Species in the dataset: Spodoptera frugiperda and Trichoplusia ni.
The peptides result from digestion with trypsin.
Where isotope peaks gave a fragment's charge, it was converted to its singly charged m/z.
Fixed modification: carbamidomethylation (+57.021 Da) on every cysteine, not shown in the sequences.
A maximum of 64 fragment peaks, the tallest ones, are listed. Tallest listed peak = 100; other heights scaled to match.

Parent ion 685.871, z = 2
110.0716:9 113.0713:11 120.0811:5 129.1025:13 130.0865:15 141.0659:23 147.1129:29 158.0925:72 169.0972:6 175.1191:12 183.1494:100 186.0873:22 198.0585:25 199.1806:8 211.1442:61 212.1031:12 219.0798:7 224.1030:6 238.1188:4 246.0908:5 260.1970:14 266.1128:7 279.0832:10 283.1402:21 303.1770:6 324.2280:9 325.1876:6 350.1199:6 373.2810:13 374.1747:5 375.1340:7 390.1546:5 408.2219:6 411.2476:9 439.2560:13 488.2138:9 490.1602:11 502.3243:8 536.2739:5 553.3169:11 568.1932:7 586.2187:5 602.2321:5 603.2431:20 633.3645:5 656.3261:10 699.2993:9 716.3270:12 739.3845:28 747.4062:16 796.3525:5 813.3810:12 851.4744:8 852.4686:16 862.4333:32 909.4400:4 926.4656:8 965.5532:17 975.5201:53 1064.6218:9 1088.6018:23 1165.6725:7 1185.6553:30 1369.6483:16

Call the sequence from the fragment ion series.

Taking the precursor at m/z 685.871 with its charge of 2+, we get a neutral mass of 1369.727 Da.

The y series is read from the C-terminus and starts from water plus a proton (19.018):
y1 147.1129: +128.0951 = K
y2 260.1970: +113.0841 = L/I
y3 373.2810: +113.0840 = L/I
y4 502.3243: +129.0433 = E
y5 633.3645: +131.0402 = M
y6 747.4062: +114.0417 = N
y7 862.4333: +115.0271 = D
y8 975.5201: +113.0868 = L/I
y9 1088.6018: +113.0817 = L/I
y10 1185.6553: +97.0535 = P
Delta (MH+ - last y): 185.08 = tentatively A + N, or G + Q, order unknown

The b series is read from the N-terminus and starts from a proton (1.007):
b2 186.0873: +185.0800 = tentatively A + N, or G + Q, order unknown
b3 283.1402: +97.0529 = P

Result: {185.0800}PLLDNMELLK, incomplete where a mass is shown. Each L may be isoleucine.

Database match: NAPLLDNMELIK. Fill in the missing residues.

- NA: calculated 185.080, observed 185.0800
Calculated mass 1369.728 Da; observed 1369.727 Da.

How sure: 99%
Labelled peaks:
ion	m/z
y1-H2O	129.10
y1-NH3	130.09
y1	147.11
a2	158.09
b2	186.09
y2	260.20
b3-NH3	266.11
b3	283.14
internal PLL	324.23
y3	373.28
internal MEL	374.17
internal NME	375.13
internal PLLD	439.26
internal NMEL	488.21
internal DNME	490.16
y4	502.32
y5	633.36
y6	747.41
y7	862.43
y8	975.52
y9	1088.60
y10	1185.66